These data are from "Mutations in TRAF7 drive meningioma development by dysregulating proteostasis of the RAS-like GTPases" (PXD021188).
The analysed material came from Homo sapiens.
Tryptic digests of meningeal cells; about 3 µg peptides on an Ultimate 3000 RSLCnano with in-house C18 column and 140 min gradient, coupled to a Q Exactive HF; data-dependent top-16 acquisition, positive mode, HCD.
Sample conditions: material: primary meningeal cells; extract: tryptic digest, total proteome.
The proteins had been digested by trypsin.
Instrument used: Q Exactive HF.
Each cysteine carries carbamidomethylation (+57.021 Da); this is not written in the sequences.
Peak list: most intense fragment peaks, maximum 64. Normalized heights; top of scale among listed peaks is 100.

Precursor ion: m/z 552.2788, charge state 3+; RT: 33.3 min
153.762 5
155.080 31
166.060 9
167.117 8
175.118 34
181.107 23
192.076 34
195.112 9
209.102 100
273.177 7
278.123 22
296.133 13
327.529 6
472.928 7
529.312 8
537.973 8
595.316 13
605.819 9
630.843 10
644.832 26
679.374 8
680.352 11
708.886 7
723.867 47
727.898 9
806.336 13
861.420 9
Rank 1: AHSAPSSGTSSRPGSIR, fairly high
Modified residues: none
Formula: C66H111N25O25
Calculated mass: 1653.8183 Da
Intensity explained: 65%
Bonds covered: 5 of 16
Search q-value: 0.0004
From protein: Kinesin-like protein KIFC3 (KIFC3, Q9BVG8)
Measured neutral mass: 1653.815 Da
Residues whose order the peaks leave open: A1-H2, P5-R12, P13-I16
Annotation:
- 209.10: b2
- 723.87: y15^2
- 175.12: y1
- 155.08: PG internal
- 644.83: y13^2
- 181.11: a2
- 278.12: b3-H2O
- 296.13: b3
- 680.35: y14^2
- 529.31: y5